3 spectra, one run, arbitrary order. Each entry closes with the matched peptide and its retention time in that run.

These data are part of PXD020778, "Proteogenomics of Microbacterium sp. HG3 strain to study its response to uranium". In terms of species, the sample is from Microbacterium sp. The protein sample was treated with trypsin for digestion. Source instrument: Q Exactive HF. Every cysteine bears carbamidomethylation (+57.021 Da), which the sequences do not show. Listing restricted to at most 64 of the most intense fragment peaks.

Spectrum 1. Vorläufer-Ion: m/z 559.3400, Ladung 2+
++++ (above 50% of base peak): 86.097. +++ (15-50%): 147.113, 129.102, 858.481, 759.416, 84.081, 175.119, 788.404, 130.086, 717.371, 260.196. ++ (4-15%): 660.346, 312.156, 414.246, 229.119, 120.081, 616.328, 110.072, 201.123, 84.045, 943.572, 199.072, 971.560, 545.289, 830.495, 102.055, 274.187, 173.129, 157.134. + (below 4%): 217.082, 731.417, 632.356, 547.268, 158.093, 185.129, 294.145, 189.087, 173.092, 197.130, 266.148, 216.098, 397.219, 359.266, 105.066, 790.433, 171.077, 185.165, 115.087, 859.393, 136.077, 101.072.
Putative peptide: FRDQIVVIK
Certainty: very strong, 99%
Fragment annotation: {"86.097": "immonium L/I", "147.113": "y1", "129.102": "y1-H2O", "858.481": "b7", "759.416": "b6", "84.081": "immonium K-NH3", "130.086": "y1-NH3", "260.196": "y2", "660.346": "b5", "120.081": "immonium F", "84.045": "immonium Q-NH3", "943.572": "a8", "971.560": "b8", "731.417": "a6", "632.356": "a5", "547.268": "b4", "359.266": "y3", "101.072": "immonium Q"}
Recorded at 32.9 min

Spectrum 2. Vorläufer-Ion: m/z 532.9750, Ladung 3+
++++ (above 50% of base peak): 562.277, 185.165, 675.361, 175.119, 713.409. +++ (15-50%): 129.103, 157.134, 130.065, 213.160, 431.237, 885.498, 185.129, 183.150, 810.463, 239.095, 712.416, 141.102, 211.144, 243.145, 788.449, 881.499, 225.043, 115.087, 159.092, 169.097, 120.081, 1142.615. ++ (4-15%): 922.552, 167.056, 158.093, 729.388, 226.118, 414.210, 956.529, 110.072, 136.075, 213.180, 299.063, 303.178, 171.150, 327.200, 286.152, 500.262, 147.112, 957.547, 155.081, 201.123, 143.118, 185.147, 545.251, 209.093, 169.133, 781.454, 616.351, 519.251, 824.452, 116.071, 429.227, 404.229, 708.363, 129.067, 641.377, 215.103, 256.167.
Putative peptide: VINKWAPLLMQQR
Certainty: very strong, 99%
Fragment annotation: {"562.277": "y4", "185.165": "a2", "675.361": "y5", "175.119": "y1", "213.160": "b2", "431.237": "y3", "885.498": "y7", "183.150": "int PL-CO", "712.416": "b6", "141.102": "int AP-CO", "211.144": "int PL", "243.145": "int NK", "788.449": "y6", "159.092": "immonium W", "169.097": "int AP", "1142.615": "y9", "922.552": "b8", "158.093": "y1-NH3", "414.210": "y3-NH3", "956.529": "y8", "303.178": "y2", "327.200": "b3", "286.152": "y2-NH3", "500.262": "int NKWA", "545.251": "y4-NH3", "429.227": "int NKW", "641.377": "b5"}
Recorded at 59.6 min

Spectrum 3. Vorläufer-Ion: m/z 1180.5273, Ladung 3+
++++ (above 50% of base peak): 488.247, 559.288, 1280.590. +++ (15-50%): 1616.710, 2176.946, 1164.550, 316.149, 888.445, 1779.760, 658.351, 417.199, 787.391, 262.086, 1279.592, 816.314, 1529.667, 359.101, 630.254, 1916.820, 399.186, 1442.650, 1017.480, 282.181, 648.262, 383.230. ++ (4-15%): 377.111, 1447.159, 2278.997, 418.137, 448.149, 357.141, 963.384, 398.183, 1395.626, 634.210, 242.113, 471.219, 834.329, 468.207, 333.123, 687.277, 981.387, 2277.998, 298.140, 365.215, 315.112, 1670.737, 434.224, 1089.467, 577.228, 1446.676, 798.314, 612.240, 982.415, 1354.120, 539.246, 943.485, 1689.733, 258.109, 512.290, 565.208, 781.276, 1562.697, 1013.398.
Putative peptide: TVDTCAGEFPALTPYHYSSYDFETEVAPSER
Certainty: very strong, 99%
Fragment annotation: {"488.247": "y4", "559.288": "y5", "1616.710": "y14", "2176.946": "y18", "1164.550": "y10", "316.149": "b3", "888.445": "y8", "1779.760": "y15", "658.351": "y6", "417.199": "b4", "787.391": "y7", "262.086": "int TC", "1279.592": "y11", "816.314": "b8-H2O", "1529.667": "y13", "359.101": "int DTC-H2O", "630.254": "b6-H2O", "1916.820": "y16", "399.186": "b4-H2O", "1442.650": "y12", "1017.480": "y9", "282.181": "int PAL", "648.262": "b6", "383.230": "int PALT", "377.111": "int DTC", "2278.997": "y19 M+1", "418.137": "int CAGE", "448.149": "int DTCA", "963.384": "b9-H2O", "398.183": "int PYH", "471.219": "y4-NH3", "834.329": "b8", "333.123": "int TCA", "687.277": "b7-H2O", "981.387": "b9", "2277.998": "y19", "298.140": "b3-H2O", "315.112": "int TCA-H2O", "577.228": "b5", "1446.676": "y25 2+", "258.109": "int AGE"}
Recorded at 85.8 min